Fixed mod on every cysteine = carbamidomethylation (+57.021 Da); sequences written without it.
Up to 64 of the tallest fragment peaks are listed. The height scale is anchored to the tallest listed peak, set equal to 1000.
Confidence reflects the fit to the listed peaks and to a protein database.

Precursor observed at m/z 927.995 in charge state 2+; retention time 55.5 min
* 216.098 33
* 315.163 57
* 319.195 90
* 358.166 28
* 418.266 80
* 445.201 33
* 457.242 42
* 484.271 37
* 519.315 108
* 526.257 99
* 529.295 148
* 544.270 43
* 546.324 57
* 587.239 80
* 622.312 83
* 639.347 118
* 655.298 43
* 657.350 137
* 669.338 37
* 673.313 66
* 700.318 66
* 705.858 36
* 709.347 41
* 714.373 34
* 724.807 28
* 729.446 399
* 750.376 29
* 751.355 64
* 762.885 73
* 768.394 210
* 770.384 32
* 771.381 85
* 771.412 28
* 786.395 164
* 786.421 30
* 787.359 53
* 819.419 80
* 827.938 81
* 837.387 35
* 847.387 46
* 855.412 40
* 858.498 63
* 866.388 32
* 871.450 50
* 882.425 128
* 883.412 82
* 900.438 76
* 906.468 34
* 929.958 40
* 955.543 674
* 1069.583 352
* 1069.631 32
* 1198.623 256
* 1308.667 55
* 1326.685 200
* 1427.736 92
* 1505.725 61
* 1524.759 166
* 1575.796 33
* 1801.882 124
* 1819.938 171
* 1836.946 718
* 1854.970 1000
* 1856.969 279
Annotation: 216.098 -> int NT, 315.163 -> int SIN, 319.195 -> y3, 418.266 -> y4, 457.242 -> int INTQ, 519.315 -> y5, 529.295 -> b5, 639.347 -> b6-H2O, 657.350 -> b6, 705.858 -> y13-NH3(2+), 714.373 -> y13(2+), 729.446 -> y7, 762.885 -> y14-NH3(2+), 768.394 -> b7-H2O, 771.381 -> y14(2+), 786.395 -> b7, 819.419 -> y15-NH3(2+), 827.938 -> y15(2+), 858.498 -> y8, 871.450 -> y16(2+), 882.425 -> b8-H2O, 883.412 -> b8-NH3, 900.438 -> b8, 955.543 -> y9, 1069.583 -> y10, 1198.623 -> y11, 1308.667 -> y12-H2O, 1326.685 -> y12, 1427.736 -> y13, 1524.759 -> y14-NH3, 1854.970 -> p
Candidates, best first:
1) LSINTQENPEPLTVTAK (near certain)
Mods: none; Formula: C80H135N21O29; Calculated monoisotopic mass: 1853.9735 Da; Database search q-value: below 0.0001; Protein match: Complement C3-like (LOC116042833, A0A8C9X3F2); Protein positions: 417-433

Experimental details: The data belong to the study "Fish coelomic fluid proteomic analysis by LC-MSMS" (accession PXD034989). enzyme=trypsin. Instrument for these spectra: timsTOF Pro.